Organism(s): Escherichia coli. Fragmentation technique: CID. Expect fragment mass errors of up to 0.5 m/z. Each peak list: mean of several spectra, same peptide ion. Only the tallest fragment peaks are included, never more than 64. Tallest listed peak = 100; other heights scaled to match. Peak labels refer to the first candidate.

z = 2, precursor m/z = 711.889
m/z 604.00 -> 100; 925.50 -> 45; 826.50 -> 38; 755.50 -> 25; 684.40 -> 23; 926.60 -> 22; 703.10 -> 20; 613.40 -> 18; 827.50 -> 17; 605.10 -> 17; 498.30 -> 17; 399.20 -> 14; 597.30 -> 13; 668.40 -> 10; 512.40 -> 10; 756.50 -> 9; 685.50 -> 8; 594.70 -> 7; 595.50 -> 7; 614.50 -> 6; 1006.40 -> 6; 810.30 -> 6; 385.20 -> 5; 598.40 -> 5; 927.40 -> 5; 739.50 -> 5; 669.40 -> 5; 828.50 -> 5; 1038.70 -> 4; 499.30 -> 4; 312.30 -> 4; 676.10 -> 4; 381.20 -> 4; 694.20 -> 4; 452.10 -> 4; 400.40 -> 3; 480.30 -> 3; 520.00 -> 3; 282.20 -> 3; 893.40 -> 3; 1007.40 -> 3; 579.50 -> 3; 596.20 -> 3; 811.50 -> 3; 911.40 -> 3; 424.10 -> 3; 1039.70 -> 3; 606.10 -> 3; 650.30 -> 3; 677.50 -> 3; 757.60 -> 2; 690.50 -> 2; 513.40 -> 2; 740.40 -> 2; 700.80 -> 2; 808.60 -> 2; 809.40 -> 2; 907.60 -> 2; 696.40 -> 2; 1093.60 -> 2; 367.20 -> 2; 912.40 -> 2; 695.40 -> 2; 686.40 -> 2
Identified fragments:
312.30: y2
399.20: y3
512.40: y4
613.40: y5
684.40: y6
755.50: y7
826.50: y8
925.50: y9
1038.70: y10
604.00: y12(2+)
385.20: b4
498.30: b5
597.30: b6
668.40: b7
739.50: b8
381.20: y3-H2O
907.60: y9-H2O
367.20: b4-H2O
480.30: b5-H2O
650.30: b7-H2O
1093.60: b12-H2O
703.10: p-H2O(2+)
400.40: y3 13C
499.30: b5 13C
513.40: y4 13C
598.40: b6 13C
614.50: y5 13C
669.40: b7 13C
685.50: y6 13C
740.40: b8 13C
756.50: y7 13C
827.50: y8 13C
926.60: y9 13C
1039.70: y10 13C
Peptide candidates:
#1 TDPAIVAAATLSHR (0.99)
Molecular formula: C61H103N19O20
Matched intensity: 80%
Backbone bonds with an ion: 10 of 13
Protein: Chaperone protein ClpB (clpB, P63284)
Residues whose order the peaks leave open: T1-D2, P3-A4, H13-R14